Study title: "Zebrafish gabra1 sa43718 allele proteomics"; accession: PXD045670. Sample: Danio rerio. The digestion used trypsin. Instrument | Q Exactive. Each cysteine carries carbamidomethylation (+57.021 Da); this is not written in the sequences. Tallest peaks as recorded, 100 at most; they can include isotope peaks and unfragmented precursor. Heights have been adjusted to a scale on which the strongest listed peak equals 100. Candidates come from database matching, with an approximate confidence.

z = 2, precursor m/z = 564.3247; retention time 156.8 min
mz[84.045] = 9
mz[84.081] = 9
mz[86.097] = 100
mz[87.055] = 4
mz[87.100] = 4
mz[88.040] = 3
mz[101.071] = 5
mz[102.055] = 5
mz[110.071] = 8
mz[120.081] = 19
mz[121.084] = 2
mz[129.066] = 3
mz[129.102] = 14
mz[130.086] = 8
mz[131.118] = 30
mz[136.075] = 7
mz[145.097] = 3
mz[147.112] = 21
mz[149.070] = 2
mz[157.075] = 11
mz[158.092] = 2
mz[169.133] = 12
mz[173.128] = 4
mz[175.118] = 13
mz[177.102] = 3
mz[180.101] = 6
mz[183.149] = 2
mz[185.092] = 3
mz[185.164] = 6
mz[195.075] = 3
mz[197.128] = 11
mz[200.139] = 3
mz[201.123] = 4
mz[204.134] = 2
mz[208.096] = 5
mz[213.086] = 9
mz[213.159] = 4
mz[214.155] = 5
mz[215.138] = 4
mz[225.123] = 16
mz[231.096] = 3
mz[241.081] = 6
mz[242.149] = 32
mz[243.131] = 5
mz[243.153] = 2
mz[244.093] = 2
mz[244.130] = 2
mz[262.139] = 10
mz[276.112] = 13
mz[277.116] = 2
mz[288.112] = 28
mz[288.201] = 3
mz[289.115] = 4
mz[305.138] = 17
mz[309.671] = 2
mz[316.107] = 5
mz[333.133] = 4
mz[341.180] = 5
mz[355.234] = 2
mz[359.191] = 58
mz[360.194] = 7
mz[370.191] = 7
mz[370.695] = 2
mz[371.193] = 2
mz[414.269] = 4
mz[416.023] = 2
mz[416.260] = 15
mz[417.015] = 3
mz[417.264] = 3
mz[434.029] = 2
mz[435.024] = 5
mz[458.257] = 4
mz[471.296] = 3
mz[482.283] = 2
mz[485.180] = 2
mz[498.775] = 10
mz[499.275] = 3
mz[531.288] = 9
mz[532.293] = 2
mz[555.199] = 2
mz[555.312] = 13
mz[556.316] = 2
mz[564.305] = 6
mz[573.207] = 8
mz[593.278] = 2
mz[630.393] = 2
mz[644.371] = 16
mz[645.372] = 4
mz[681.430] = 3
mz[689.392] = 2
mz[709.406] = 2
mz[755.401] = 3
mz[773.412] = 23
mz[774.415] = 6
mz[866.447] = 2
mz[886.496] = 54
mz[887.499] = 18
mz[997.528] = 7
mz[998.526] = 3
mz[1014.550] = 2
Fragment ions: 175.118 y1, 288.201 y2, 416.260 y3, 531.288 y4, 644.371 y5, 773.412 y6, 886.496 y7, 1014.550 y8, 242.149 b2, 355.234 b3, 158.092 y1-NH3, 755.401 y6-H2O, 997.528 y8-NH3, 498.775 y8-H2O^2, 225.123 b2-NH3, 214.155 a2, 555.312 precursor-H2O^2, 371.193 internal-QLE, 84.045 Imm-E-H2O, 86.097 Imm-L/I, 88.040 Imm-D, 101.071 Imm-Q, 102.055 Imm-E, 87.100 Imm-L/I M+1, 243.153 b2 M+1, 417.264 y3 M+1, 499.275 y8-H2O^2 M+1, 532.293 y4 M+1, 645.372 y5 M+1, 774.415 y6 M+1, 887.499 y7 M+1, 998.526 y8-NH3 M+1
Peptide: LQLELDQLR
Match confidence: 99%
Modifications: none; Calculated mass: 1126.6346 Da; Bonds covered: 8 of 8; Source protein: Liprin-alpha-3 isoform X1 (ppfia3, A0AC58J2D5); Protein positions: 516-524; Protein's organism: Danio rerio; Residues whose order the peaks leave open: none